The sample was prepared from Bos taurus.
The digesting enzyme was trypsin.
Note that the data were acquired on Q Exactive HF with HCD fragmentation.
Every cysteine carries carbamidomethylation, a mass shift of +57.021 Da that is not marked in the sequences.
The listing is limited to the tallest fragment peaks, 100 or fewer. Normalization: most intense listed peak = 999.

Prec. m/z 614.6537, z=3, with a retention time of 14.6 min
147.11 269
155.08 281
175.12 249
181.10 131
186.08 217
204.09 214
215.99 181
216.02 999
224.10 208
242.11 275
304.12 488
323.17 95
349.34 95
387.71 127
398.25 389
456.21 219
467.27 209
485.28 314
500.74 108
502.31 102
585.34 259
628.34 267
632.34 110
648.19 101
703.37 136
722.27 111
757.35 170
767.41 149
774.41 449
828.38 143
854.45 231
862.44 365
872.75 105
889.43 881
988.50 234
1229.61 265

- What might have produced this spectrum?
    RAVASQPGSVDAAERAEK	99%

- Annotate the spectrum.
  y1 (147.11), int PG (155.08), int PGS-18 (224.10), int PGS (242.11), y7^2 (387.71), b4 (398.25), int PGSVD (456.21), b5-18 (467.27), b5 (485.28), y5 (632.34), y6 (703.37), b8 (767.41), y7 (774.41), b9 (854.45), y8 (889.43), y9 (988.50), y12 (1229.61)

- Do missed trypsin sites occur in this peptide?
  Missed sites: 2, after R1 and R15.

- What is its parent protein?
  4'-phosphopantetheine phosphatase (PANK4, F1MLD0), residues 462 to 479.

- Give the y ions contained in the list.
  y1, y5, y6, y7, y8, y9 and y12.

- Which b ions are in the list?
  b4, b5, b8 and b9.